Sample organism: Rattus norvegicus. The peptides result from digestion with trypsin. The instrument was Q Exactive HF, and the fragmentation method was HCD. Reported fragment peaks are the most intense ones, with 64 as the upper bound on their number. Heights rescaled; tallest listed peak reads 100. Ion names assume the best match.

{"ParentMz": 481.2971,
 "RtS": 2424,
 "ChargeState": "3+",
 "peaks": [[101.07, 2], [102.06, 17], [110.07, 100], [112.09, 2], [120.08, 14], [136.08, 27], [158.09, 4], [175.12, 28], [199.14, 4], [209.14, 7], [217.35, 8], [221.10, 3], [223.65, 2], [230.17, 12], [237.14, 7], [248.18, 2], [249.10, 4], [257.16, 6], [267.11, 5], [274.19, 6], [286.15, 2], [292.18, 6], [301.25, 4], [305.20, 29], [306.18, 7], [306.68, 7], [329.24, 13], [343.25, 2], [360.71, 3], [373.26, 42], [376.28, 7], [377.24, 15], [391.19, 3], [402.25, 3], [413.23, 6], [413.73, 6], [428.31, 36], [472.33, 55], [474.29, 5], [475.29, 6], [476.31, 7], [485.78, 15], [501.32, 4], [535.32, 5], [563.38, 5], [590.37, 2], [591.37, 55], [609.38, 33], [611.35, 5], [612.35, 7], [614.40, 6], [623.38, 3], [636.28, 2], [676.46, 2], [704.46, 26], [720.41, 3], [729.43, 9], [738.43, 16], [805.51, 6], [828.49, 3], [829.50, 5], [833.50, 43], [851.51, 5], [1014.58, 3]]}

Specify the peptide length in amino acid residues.
10 amino acid residues.

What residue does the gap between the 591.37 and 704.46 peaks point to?
Delta = 113.09; match: leucine or isoleucine (L/I) (residue mass 113.08).

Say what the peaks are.
175.12 y(1), 274.19 y(2), 373.26 y(3), 472.33 y(4), 609.38 y(5), 305.20 y(5)^2, 738.43 y(6), 851.51 y(7), 1014.58 y(8), 329.24 b(1), 428.31 b(2), 591.37 b(3), 704.46 b(4), 833.50 b(5), 485.78 b(6)^2, 535.32 b(7)^2, 158.09 y(1)-NH3, 257.16 y(2)-NH3, 720.41 y(6)-H2O, 360.71 y(6)-H2O^2, 301.25 a(1), 563.38 a(3), 805.51 a(5), 475.29 precursor-H2O^3, 199.14 internal VV, 209.14 internal HV-CO, 237.14 internal HV, 249.10 internal EH-H2O, 267.11 internal EH, 102.06 imm E, 110.07 imm H, 112.09 imm R-NH3, 136.08 imm Y, 230.17 tag ion

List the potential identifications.
[TMT6plex]-VVYLEHVVVR (99%)
Likely interfering peptide: [TMT6plex]-FPHVDLVVQR (3+), giving 402.25 y(3), 501.32 y(4), 611.35 b(3), 614.40 y(5), 729.43 y(6), 828.49 y(7)